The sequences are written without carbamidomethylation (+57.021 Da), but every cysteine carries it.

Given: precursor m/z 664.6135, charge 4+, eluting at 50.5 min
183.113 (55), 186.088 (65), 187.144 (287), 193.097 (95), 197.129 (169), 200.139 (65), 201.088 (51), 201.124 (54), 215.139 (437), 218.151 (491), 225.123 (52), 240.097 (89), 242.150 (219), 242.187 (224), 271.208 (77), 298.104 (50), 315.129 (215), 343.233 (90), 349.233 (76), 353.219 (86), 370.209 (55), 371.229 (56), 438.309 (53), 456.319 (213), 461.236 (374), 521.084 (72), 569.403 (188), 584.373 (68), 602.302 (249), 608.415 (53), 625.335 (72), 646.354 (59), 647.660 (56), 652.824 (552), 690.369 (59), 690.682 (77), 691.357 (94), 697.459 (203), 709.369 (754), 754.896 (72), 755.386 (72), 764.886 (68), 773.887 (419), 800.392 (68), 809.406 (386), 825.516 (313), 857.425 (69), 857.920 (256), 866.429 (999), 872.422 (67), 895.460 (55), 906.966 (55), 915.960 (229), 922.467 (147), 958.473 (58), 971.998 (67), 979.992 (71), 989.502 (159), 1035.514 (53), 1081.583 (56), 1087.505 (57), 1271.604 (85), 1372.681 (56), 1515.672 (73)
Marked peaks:
186.088 internal NA
187.144 internal TI-CO
197.129 internal TI-H2O
200.139 y(2)-H2O+
201.088 internal AE
201.124 y(2)-NH3+
215.139 internal TI
218.151 y(2)+
242.150 internal IQ
242.187 b(2)+
315.129 internal NAE
343.233 b(3)+
349.233 b(6)++
370.209 internal IQQ
438.309 b(4)-H2O+
456.319 b(4)+
461.236 y(4)+
569.403 b(5)+
602.302 y(11)++
652.824 y(12)++
697.459 b(6)+
709.369 y(13)++
764.886 y(14)-H2O++
773.887 y(14)++
800.392 y(15)-H2O++
809.406 y(15)++
825.516 b(7)+
857.425 y(16)-H2O++
857.920 y(16)-NH3++
866.429 y(16)++
906.966 y(17)-H2O++
915.960 y(17)++
979.992 y(18)++
1035.514 y(19)-NH3++
Call: LKTIIQQVNAELTGERTALDNEAK, 99%
Theoretical neutral mass: 2654.4239 Da | Precursor mass error: +0.4 ppm | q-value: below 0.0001 | Source protein: OmpH-like outer membrane protein (CCNA_01991, A0A0H3C992) | Position in protein: 67-90 | Organism: Caulobacter vibrioides | Observed mass: 2654.425 Da | Order taken from the database: L1-K2, G14-D20, N21-E22, A23-K24

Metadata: Taxon: Caulobacter vibrioides. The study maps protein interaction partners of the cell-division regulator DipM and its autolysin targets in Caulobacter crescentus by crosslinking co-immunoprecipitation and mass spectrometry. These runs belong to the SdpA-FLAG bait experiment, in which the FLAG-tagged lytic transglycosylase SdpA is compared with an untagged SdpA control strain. Enzyme: trypsin. Acquired on Q Exactive Plus with HCD.